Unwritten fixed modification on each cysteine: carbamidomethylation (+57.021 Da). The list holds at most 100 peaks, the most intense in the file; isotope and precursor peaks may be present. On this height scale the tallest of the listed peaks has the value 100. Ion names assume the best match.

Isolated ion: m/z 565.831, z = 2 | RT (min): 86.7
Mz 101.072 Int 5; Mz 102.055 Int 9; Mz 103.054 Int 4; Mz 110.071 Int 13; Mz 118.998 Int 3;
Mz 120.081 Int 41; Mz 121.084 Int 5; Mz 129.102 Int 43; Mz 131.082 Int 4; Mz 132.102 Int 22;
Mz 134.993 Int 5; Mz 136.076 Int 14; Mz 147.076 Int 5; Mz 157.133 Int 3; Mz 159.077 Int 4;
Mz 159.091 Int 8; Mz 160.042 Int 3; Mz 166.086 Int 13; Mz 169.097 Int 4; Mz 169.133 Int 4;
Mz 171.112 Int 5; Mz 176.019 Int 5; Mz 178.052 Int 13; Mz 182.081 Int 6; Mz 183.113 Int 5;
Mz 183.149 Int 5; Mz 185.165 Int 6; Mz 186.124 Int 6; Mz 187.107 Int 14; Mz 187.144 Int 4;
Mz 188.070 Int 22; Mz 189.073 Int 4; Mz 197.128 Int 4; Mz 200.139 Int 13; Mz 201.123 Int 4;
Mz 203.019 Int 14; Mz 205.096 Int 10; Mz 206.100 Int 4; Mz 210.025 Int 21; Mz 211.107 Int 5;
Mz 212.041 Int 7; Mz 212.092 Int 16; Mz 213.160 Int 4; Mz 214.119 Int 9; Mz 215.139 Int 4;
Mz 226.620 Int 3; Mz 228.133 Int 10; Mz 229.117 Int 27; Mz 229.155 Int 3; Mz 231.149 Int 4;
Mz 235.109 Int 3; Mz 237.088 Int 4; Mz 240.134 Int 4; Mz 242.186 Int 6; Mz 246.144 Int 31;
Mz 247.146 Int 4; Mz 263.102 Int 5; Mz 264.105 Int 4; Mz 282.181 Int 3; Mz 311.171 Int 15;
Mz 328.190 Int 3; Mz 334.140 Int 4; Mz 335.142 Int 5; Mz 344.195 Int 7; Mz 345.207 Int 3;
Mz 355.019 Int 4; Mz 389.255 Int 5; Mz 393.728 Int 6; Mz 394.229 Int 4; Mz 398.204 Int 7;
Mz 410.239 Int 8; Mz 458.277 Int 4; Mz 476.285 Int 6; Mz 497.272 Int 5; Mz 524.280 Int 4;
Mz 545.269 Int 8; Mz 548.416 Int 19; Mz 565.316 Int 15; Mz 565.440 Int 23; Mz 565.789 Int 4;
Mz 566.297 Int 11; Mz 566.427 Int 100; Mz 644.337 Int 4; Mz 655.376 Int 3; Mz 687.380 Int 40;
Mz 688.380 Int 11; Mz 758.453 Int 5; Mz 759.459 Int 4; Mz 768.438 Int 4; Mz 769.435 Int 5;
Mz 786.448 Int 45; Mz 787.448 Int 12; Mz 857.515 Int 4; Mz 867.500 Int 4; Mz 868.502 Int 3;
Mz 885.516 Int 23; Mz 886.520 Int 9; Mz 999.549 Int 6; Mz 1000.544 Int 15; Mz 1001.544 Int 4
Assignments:
  120.081 imm. F
  121.084 imm. F iso1
  132.102 y1
  228.133 y2-H2O
  229.117 y2-NH3
  242.186 b2
  246.144 y2
  247.146 y2 iso1
  311.171 internal-PNV
  328.190 y3-NH3
  344.195 b6²⁺
  389.255 b3
  393.728 b7²⁺
  394.229 b7²⁺ iso1
  398.204 internal-SPNV
  410.239 internal-PNVV
  458.277 b4-H2O
  476.285 b4
  524.280 internal-PNVVN
  655.376 y6
  687.380 b6
  688.380 b6 iso1
  758.453 a7
  759.459 a7 iso1
  768.438 b7-H2O
  786.448 b7
  787.448 b7 iso1
  867.500 b8-H2O
  868.502 b8-H2O iso1
  885.516 b8
  886.520 b8 iso1
  999.549 b9
Leading candidate: KIFSPNVVNL [high, 99%]
Elemental formula: C53H87N13O14
Cleavages seen: 7 of 9
Observed mass: 1129.647 Da

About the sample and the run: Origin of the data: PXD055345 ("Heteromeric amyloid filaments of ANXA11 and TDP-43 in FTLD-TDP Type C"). Species of origin: Homo sapiens. Sample details: material: prefrontal cortex, sarkosyl-insoluble filament extract; clinical group: FTLD-TDP type C; extract: sarkosyl-insoluble, chymotrypsin digest; fraction: 1. Cleaved with chymotrypsin. Fragmentation: HCD; instrument: Q Exactive Plus.